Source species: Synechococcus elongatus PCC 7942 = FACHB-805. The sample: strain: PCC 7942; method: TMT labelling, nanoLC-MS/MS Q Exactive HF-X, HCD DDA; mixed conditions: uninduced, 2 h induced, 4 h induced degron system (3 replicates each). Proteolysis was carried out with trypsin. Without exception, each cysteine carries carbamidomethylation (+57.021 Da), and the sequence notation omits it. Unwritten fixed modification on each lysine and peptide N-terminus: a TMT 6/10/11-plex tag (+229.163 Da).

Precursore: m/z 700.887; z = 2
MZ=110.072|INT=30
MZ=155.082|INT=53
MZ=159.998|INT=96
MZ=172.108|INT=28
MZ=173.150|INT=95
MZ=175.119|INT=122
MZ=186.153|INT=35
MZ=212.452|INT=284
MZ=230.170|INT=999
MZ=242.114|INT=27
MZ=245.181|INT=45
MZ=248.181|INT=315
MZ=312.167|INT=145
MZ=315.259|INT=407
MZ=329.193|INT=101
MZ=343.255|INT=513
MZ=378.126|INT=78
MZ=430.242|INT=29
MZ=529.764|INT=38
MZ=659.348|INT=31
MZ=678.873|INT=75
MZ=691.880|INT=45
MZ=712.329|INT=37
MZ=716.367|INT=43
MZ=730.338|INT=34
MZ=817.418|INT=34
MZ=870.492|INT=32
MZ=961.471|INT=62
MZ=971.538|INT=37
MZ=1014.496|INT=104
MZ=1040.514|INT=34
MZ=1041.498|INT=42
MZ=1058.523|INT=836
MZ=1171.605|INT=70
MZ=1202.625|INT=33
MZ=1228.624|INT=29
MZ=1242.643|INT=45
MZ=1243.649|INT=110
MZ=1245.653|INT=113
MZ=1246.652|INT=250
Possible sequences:
1) LPGSTGAGTTPGR, secure, 99%
Modifications: only the fixed ones
Calculated mass: 1399.7622 Da
Share of listed intensity explained: 66%
Bond coverage: 9 of 12
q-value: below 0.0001
Organism: Synechococcus elongatus
Order not shown by the fragments: G3-S4, A7-G8, P11-G12
Peak assignments:
  175.119 y1
  329.193 y3
  430.242 y4
  659.348 y7
  716.367 y8
  817.418 y9
  961.471 y11
  1058.523 y12
  529.764 y12++
  343.255 b1
  870.492 b8
  971.538 b9
  312.167 y3-NH3
  1040.514 y12-H2O
  1041.498 y12-NH3
  315.259 a1
  691.880 precursor-H2O++
  155.082 int. PG
  242.114 int. PGS
  230.170 intact tag